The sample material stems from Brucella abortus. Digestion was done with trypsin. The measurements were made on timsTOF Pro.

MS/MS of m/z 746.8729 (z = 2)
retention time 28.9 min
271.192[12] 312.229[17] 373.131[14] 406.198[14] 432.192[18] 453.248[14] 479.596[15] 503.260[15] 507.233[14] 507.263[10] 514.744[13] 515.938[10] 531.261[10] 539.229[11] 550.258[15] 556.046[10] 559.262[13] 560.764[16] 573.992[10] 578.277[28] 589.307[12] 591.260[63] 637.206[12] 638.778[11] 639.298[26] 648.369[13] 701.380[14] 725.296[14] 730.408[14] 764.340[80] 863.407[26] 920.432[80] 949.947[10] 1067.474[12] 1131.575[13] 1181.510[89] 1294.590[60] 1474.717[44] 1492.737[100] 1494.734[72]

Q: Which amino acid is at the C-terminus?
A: Lysine, written K.

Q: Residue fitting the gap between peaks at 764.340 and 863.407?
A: The distance between the peaks is 99.067, which fits the residue mass of valine (V), 99.068.

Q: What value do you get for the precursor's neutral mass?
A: Taking the proton mass 1.00728 off the m/z and then multiplying by 2 gives 1491.731 Da.

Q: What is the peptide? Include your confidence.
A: VVLNM(ox)GVGEATGDSK (confidence 0.99)

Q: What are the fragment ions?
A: 1492.737 = parent; 1181.510 = y12; 920.432 = y10; 764.340 = y8; 591.260 = y12 2+; 1294.590 = y13; 578.277 = y6; 639.298 = y13-NH3 2+; 863.407 = y9; 432.192 = int(LNM(ox)G); 312.229 = b3; 507.233 = y5; 406.198 = y4; 559.262 = y12-CH4SO 2+; 1067.474 = y11

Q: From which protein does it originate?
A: Large ribosomal subunit protein uL5 (rplE, Q57CS0), residues 40 to 54.

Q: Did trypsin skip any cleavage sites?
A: No site was missed.

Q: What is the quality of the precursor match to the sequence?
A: A theoretical m/z of 746.8692 puts the error at +4.9 ppm.

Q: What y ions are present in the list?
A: y4, y5, y6, y8, y9, y10, y11, y12 and y13.